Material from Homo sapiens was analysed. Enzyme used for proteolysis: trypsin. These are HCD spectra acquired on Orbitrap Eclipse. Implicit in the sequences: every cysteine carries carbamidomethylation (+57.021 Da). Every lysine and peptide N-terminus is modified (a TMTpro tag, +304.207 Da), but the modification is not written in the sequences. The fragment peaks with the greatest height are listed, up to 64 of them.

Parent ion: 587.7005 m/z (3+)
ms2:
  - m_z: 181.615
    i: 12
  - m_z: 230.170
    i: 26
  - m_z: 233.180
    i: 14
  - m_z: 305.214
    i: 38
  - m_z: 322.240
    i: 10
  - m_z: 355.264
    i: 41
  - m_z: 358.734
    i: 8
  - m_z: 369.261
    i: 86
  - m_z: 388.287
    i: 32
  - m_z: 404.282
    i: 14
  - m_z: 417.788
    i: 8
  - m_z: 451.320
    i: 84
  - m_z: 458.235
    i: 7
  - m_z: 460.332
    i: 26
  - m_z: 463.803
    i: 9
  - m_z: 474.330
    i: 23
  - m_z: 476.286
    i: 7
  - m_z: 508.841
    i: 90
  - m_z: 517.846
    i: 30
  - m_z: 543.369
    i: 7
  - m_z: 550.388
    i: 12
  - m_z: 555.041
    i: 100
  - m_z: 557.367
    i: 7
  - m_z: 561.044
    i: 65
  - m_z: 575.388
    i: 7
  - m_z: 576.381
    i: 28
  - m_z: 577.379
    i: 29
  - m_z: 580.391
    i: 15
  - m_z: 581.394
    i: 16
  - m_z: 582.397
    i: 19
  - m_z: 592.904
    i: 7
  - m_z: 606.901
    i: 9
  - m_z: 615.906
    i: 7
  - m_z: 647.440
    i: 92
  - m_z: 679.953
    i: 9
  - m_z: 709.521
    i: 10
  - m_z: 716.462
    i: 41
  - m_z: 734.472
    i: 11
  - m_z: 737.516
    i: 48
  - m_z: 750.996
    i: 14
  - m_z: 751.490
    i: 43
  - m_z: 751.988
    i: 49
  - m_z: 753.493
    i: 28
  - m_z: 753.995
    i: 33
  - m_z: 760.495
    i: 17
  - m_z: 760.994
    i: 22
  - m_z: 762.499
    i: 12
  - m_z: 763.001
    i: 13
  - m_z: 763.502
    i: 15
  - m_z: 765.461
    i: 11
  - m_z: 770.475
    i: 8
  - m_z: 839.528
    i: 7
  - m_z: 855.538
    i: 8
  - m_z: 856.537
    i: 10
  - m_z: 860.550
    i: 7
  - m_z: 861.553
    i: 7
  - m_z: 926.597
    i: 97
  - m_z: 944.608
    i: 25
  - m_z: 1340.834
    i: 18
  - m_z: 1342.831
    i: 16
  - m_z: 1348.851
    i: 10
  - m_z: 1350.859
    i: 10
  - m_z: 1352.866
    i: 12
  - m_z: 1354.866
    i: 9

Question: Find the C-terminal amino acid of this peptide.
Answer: K (lysine).

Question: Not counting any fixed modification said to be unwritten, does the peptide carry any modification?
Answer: Yes - phosphorylation on S4.

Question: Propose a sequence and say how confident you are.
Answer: KIPS(+79.97)PVK - 90%; KPIS(+79.97)PVK - 10%
The order of two neighbouring residues is in doubt.

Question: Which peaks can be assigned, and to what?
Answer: [(451.320, "y1"), (550.388, "y2"), (647.440, "y3"), (737.516, "b1"), (369.261, "b1^2"), (474.330, "b3^2"), (716.462, "y4-98"), (358.734, "y4-98^2"), (926.597, "y6-98"), (463.803, "y6-98^2"), (508.841, "b4-98^2"), (557.367, "b5-98^2"), (606.901, "b6-98^2"), (709.521, "a1"), (555.041, "parent-98^3"), (305.214, "tag ion")]

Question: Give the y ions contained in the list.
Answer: y1, y2 and y3.

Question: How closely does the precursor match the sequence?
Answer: The mass error is +0.8 ppm, as the calculated m/z is 587.7000.

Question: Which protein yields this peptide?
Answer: Serine/threonine-protein kinase ATR (ATR, Q13535), residues 773 to 779.